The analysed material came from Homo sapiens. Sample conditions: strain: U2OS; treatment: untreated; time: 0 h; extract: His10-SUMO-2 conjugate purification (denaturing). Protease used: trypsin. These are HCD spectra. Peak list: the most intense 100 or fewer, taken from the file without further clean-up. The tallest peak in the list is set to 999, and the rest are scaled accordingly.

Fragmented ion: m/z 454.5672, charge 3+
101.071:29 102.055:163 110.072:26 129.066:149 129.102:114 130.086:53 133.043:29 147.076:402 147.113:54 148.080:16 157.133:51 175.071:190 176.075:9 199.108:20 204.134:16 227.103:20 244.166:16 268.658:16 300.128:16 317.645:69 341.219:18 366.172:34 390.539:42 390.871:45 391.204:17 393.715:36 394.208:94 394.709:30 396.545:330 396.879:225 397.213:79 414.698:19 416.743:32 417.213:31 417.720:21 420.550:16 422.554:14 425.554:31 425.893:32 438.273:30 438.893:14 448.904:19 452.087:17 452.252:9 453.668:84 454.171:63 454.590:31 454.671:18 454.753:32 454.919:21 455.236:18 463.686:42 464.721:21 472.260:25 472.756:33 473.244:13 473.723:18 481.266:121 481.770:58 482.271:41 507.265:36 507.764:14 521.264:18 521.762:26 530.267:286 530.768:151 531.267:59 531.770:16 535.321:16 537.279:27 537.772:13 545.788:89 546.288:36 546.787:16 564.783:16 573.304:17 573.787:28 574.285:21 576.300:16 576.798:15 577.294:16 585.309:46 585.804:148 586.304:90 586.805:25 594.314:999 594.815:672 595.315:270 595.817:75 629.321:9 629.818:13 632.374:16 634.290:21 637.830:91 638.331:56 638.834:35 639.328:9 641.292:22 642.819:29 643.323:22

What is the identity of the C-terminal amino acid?
Lysine [K].

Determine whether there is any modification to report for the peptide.
No reportable modification.

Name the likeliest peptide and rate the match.
1. SSPEERERMIK - 0.99

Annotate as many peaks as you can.
102.055: E immonium, 129.102: y1-H2O, 130.086: y1-NH3, 147.076: a2, 147.113: y1, 148.080: a2 iso1, 175.071: b2, 176.075: b2 iso1, 199.108: internal-PE-CO, 227.103: internal-PE, 396.545: y9 3+, 396.879: y9 3+ iso1, 397.213: y9 3+ iso2, 416.743: y6 2+, 425.554: y10 3+, 425.893: y10 3+ iso1, 472.260: y7-H2O 2+, 472.756: y7-NH3 2+, 481.266: y7 2+, 481.770: y7 2+ iso1, 482.271: y7 2+ iso2, 537.279: y8-NH3 2+, 545.788: y8 2+, 546.288: y8 2+ iso1, 546.787: y8 2+ iso2, 585.309: y9-H2O 2+, 585.804: y9-NH3 2+, 586.304: y9-NH3 2+ iso1, 586.805: y9-NH3 2+ iso2, 594.314: y9 2+, 594.815: y9 2+ iso1, 595.315: y9 2+ iso2, 595.817: y9 2+ iso3, 629.321: y10-NH3 2+, 629.818: y10-NH3 2+ iso1, 637.830: y10 2+, 638.331: y10 2+ iso1, 638.834: y10 2+ iso2, 641.292: internal-PEERE